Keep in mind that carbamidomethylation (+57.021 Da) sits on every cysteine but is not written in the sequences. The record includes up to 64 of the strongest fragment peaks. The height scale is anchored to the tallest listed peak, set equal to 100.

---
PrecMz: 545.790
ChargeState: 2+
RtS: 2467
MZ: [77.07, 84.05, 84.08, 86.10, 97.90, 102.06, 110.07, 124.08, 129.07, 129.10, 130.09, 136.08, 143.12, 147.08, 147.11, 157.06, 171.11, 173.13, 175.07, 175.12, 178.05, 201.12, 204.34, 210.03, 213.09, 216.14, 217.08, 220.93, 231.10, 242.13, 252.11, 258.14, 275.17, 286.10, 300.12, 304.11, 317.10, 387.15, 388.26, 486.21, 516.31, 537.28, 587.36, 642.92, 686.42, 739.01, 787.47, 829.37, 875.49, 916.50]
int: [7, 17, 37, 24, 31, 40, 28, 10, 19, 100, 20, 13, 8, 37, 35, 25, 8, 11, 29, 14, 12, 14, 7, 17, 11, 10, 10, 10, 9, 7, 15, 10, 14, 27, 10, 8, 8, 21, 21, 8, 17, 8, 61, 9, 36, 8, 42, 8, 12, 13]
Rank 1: SSETVAQLQK
Probability: 0.99
Chemical formula: C45H79N13O18
Calculated mass: 1089.5666 Da
Matched intensity: 74%
Bonds covered: 8 of 9
Order not fixed by the main ion series: none
Peak annotations: 147.11 (y1+); 275.17 (y2+); 388.26 (y3+); 516.31 (y4+); 587.36 (y5+); 686.42 (y6+); 787.47 (y7+); 916.50 (y8+); 175.07 (b2+); 304.11 (b3+); 129.10 (y1-H2O+); 130.09 (y1-NH3+); 258.14 (y2-NH3+); 157.06 (b2-H2O+); 286.10 (b3-H2O+); 387.15 (b4-H2O+); 486.21 (b5-H2O+); 147.08 (a2+); 537.28 (precursor-NH3++); 143.12 (internal-VA-CO); 171.11 (internal-VA); 173.13 (internal-TV-CO); 201.12 (internal-TV); 213.09 (internal-ET-H2O); 217.08 (internal-SE); 231.10 (internal-ET); 84.05 (E-H2O immonium); 84.08 (K-NH3 immonium); 86.10 (L/I immonium); 102.06 (E immonium)

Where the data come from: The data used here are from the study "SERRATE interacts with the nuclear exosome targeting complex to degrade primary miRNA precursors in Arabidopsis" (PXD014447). Sampled organism(s): Arabidopsis thaliana. Digestion was done with trypsin. Measurements were performed with Q Exactive as the instrument.